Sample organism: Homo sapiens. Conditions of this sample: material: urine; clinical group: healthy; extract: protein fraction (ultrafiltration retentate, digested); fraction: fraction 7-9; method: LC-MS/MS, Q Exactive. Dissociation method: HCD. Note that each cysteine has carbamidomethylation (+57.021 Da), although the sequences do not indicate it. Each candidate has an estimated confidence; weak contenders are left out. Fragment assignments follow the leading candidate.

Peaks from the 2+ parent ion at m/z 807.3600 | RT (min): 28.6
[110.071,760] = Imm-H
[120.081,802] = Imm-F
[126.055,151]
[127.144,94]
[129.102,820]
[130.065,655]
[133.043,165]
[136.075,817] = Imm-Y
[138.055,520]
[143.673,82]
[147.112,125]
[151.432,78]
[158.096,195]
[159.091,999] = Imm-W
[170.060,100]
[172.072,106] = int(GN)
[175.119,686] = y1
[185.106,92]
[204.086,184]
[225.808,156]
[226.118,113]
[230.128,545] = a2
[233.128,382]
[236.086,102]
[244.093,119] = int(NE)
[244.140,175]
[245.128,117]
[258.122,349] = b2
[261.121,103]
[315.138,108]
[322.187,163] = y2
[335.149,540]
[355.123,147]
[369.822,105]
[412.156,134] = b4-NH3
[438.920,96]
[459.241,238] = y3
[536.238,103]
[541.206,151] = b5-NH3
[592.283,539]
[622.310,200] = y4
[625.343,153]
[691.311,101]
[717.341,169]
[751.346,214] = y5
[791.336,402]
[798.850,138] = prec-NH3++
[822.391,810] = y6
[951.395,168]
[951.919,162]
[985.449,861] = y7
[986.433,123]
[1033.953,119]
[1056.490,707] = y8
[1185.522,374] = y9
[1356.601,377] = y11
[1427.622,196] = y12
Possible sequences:
#1 WAGNEAYAEYHFR (confidence 0.99)
Modified residues: none
Elemental formula: C75H96N20O21
Theoretical neutral mass: 1612.7059 Da
Precursor mass error: -0.3 ppm
Cleavages seen: 11 of 12
Protein: Fibrinogen alpha chain (FGA, P02671)
Organism: Homo sapiens
Measured neutral mass: 1612.705 Da
Stretches of unproven order: G3-N4